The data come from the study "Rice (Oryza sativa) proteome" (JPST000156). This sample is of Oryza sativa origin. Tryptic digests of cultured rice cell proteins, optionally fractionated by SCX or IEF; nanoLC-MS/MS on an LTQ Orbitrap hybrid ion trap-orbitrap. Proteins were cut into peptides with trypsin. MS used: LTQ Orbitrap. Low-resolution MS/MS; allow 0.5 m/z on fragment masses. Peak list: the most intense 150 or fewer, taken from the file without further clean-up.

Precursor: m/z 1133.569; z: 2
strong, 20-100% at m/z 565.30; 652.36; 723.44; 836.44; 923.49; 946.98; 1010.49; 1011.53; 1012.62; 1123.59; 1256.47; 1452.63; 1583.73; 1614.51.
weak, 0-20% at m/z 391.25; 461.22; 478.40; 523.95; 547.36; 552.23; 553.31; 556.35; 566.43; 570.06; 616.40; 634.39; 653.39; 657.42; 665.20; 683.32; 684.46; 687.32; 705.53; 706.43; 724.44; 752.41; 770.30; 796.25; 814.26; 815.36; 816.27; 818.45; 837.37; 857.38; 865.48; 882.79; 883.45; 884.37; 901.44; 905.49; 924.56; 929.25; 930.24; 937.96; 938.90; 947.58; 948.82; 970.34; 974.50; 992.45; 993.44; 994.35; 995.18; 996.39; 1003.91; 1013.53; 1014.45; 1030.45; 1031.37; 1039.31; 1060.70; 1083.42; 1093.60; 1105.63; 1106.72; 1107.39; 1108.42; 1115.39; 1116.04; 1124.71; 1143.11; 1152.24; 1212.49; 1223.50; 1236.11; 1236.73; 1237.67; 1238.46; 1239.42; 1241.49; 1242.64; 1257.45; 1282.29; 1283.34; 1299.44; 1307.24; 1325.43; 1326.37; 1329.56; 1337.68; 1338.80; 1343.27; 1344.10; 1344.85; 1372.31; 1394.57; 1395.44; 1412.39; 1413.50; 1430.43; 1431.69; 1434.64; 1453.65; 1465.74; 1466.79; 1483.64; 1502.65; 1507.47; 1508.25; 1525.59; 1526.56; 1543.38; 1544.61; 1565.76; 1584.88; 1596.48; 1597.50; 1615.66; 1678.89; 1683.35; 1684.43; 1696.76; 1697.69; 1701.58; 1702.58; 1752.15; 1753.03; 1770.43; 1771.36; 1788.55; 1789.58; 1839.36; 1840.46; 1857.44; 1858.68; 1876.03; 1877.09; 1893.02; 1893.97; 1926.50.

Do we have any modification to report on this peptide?
No.

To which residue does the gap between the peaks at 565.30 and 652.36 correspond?
That is a gap of 87.06, so it matches serine (S) (residue mass 87.03).

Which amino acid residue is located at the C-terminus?
R, arginine.

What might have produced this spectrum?
EIMPVLMDTLISSLASSSSER
Chance of being right: 99%
Lower-ranked matches: n/a

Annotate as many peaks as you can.
y3 391.25 | y4-NH3 461.22 | y4 478.40 | b5-H2O 552.23 | b5-H2O isotope 553.31 | y5 565.30 | y5 isotope 566.43 | y6-H2O 634.39 | y6 652.36 | y6 isotope 653.39 | b6 683.32 | b6 isotope 684.46 | y7 723.44 | y7 isotope 724.44 | y8 836.44 | y8 isotope 837.37 | y9-H2O 905.49 | y9 923.49 | y9 isotope 924.56 | b8 929.25 | b8 isotope 930.24 | y18(2+) 946.98 | y10-H2O 992.45 | y10 1010.49 | y10 isotope 1011.53 | y19(2+) or b9-H2O 1012.62 | b9 1030.45 | b9 isotope 1031.37 | y11-H2O 1105.63 | y11 1123.59 | y12 1236.73 | y12 isotope 1237.67 | b11 1256.47 | b11 isotope 1257.45 | y13 1337.68 | y13 isotope 1338.80 | y14 1452.63 | y14 isotope 1453.65 | y15-H2O 1565.76 | y15 1583.73 | y15 isotope 1584.88 | y16 1696.76 | y16 isotope 1697.69 | y18 1893.02 | y18 isotope 1893.97

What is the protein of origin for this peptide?
HEAT repeat, putative (Q53K35), residues 1841 to 1861; the same sequence is also encoded elsewhere (other genes: 5).

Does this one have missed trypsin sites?
No site was missed.

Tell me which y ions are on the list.
y3, y4, y5, y6, y7, y8, y9, y10, y11, y12, y13, y14, y15, y16 and y18.

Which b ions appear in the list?
b6, b8, b9 and b11.